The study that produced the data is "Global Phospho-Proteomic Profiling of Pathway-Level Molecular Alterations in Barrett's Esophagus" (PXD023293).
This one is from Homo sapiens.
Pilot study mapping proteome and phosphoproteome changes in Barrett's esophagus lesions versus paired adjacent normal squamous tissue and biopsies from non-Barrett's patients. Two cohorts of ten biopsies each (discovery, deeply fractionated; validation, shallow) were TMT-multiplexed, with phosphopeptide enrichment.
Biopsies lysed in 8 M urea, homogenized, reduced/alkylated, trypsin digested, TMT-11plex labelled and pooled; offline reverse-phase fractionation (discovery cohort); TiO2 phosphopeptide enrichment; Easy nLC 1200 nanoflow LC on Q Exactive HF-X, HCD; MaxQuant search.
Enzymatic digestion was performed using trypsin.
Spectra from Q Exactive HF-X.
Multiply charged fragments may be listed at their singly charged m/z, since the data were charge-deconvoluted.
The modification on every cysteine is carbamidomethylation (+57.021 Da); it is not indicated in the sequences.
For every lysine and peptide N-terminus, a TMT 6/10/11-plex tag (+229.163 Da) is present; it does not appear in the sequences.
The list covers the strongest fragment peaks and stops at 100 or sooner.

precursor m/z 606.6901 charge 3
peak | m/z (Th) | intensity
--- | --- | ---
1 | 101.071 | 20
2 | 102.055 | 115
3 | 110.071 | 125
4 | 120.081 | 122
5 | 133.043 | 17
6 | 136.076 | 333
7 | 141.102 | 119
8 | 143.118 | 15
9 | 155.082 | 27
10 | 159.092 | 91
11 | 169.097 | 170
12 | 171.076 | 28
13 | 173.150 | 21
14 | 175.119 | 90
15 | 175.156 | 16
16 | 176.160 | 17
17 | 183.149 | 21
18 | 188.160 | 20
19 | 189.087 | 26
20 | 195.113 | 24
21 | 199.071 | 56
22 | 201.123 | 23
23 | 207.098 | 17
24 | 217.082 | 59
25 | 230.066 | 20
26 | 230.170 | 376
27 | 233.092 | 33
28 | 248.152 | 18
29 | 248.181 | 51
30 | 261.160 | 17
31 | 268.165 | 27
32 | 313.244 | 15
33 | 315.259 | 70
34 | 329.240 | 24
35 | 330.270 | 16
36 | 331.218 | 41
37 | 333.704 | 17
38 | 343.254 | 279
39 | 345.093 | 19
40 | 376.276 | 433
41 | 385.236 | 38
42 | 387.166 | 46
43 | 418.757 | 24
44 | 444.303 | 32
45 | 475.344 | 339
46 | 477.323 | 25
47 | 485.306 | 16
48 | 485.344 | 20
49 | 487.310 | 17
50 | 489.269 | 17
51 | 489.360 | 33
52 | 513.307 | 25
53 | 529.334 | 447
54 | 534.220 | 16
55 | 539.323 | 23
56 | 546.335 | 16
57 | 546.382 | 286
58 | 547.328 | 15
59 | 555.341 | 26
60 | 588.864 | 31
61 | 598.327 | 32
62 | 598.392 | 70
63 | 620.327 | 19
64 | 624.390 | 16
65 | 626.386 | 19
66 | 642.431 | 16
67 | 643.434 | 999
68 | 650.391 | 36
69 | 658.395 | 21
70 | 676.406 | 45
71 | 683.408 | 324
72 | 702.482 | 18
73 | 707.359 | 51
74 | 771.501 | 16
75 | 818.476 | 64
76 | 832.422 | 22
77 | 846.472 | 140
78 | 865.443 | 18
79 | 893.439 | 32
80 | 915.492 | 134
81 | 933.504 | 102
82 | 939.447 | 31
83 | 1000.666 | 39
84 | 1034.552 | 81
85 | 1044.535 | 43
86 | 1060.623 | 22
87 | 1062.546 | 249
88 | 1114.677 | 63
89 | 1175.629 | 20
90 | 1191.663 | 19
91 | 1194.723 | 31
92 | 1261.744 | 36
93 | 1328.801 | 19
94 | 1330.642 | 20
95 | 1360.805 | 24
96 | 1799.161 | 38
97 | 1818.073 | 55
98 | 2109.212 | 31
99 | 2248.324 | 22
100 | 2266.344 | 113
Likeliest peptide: IWPGYSELPAVK 99%
PTMs: only the fixed ones | Formula: C82[13C]8H138N16[15N]2O21 | Calculated mass: 1817.0493 Da | Precursor mass error: -0.5 ppm | Cleavages seen: 11 of 11 | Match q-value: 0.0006 | Protein's organism: Homo sapiens | Order not fixed by the main ion series: none
Assigned peaks:
imm(E)	102.055
imm(Y)	136.076
int. PA-28	141.102
int. PG	155.082
imm(W)	159.092
int. PA	169.097
int. SE-28	189.087
int. SE-18	199.071
int. SE	217.082
cleaved tag	230.170
int. PAV	268.165
a1	315.259
b1	343.254
y1	376.276
y2	475.344
b2	529.334
int. PGYSE	534.220
y3	546.382
a3	598.392
b3	626.386
y4	643.434
b4	683.408
a5	818.476
b5	846.472
b6-18	915.492
b6	933.504
a7	1034.552
b7-18	1044.535
b7	1062.546
b8	1175.629